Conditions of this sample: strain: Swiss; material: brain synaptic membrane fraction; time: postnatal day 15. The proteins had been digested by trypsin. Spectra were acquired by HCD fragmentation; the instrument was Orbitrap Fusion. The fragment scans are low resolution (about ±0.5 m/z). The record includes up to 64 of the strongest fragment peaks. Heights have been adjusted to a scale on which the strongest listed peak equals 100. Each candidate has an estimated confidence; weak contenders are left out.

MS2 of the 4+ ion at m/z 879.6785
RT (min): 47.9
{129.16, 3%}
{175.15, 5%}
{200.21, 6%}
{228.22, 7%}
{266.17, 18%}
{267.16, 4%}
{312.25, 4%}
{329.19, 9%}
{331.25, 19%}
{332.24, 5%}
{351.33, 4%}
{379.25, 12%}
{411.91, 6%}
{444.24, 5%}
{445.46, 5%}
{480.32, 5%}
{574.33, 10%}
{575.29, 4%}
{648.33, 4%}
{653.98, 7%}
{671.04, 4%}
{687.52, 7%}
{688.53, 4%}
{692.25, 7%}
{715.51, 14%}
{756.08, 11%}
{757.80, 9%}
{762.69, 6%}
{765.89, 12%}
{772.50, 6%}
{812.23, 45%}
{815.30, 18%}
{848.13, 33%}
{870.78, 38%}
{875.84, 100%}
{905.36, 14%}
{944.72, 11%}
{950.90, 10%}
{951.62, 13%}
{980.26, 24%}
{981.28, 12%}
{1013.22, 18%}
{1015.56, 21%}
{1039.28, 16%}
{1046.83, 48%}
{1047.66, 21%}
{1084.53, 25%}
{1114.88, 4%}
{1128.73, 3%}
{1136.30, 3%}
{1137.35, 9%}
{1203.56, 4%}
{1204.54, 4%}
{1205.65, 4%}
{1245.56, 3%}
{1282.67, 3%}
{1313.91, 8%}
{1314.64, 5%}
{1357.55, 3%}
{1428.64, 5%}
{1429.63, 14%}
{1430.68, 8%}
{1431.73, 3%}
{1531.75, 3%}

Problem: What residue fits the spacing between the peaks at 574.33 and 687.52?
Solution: Difference 113.19, in line with leucine or isoleucine (L/I) (residue mass 113.08).

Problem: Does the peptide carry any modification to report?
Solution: No.

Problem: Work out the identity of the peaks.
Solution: 129.16 (b2); 175.15 (y1); 266.17 (b3); 351.33 (a4); 379.25 (b4); 480.32 (b5); 574.33 (y5); 575.29 (y5 13C); 648.33 (b7-18); 671.04 (y11(2+)); 687.52 (y6); 688.53 (y6 13C); 756.08 (b14(2+)); 757.80 (y19(3+)); 905.36 (y23(3+)); 950.90 (y24(3+)); 1013.22 (y26(3+)); 1046.83 (y27(3+)); 1084.53 (y28(3+)); 1136.30 (y19(2+)); 1203.56 (y10); 1245.56 (b12); 1313.91 (y22(2+)); 1357.55 (y23(2+))

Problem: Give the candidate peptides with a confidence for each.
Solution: AGHLTSVHSPEEHKFINSFGHENSWIGLNDR
Est. probability: 99%

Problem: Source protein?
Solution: Neurocan core protein (Ncan, P55066), residues 1072 to 1102.

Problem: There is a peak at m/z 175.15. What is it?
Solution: m/z 175.15 corresponds to y1, i.e. the last residue (R), charge 1+.

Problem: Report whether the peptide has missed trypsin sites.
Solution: No cut occurred after K14, so the count is 1.